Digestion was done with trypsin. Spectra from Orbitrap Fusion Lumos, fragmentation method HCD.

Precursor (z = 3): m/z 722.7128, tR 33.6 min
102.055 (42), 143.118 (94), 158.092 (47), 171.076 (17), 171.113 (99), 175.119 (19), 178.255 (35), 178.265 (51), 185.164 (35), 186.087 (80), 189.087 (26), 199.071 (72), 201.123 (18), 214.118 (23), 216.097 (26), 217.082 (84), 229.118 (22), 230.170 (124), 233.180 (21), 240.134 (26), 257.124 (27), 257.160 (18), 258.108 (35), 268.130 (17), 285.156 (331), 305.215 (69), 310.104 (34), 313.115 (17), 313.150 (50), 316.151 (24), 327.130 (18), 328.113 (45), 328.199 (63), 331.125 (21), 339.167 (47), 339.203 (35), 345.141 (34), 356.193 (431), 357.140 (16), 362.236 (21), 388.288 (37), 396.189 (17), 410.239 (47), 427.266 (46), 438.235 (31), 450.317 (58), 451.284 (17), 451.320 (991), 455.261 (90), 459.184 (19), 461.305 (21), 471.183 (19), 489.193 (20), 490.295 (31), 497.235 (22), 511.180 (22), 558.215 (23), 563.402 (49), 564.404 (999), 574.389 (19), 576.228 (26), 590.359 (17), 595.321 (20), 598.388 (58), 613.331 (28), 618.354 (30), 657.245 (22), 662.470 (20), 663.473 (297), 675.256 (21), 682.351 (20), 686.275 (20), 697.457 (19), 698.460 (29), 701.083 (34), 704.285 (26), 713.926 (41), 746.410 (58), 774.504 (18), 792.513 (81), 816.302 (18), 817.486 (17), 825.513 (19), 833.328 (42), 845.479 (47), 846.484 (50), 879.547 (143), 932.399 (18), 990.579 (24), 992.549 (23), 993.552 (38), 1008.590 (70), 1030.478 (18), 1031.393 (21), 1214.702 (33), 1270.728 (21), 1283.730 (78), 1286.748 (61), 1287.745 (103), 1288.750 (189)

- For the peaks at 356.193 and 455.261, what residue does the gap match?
  They sit 99.068 apart, and that matches valine (V) (residue mass 99.068).

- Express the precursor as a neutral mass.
  2165.117 Da, found by subtracting 1.00728 from the m/z and multiplying the difference by 3.

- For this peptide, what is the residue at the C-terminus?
  Lysine [K].

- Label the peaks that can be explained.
  564.40 [y2], 451.32 [y1], 356.19 [b4], 285.16 [b3], 663.47 [y3], 879.55 [y5], 171.11 [b2], 143.12 [a2], 455.26 [b5], 217.08 [int(SE)], 792.51 [y4], 186.09 [int(NA)], 199.07 [int(SE-H2O)], 1008.59 [y6], 305.22 [whole tag], 328.20 [a4], 158.09 [int(NA-CO)], 339.17 [b4-NH3], 427.27 [a5], 102.06 [imm(E)], 258.11 [int(QE)], 345.14 [int(SQE)], 438.24 [b5-NH3], 613.33 [b7], 189.09 [int(TS)], 216.10 [int(SQ)], 316.15 [int(SEV)], 990.58 [y6-H2O], 214.12 [int(VN)], 229.12 [int(EV)], 331.13 [int(SEN)], 595.32 [b7-H2O], 682.35 [b8-H2O], 459.18 [int(ENSQ)], 257.16 [a3], 327.13 [int(SQE-H2O)], 774.50 [y4-H2O], 201.12 [int(EV-CO)], 1030.48 [b11], 171.08 [int(TS-H2O)], 268.13 [b3-NH3], 313.12 [int(SEN-H2O)]

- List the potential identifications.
  AVNAVGTSENSQESEVIK(+304.21) (prob. 99%)

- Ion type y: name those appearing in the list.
  y1, y2, y3, y4, y5 and y6.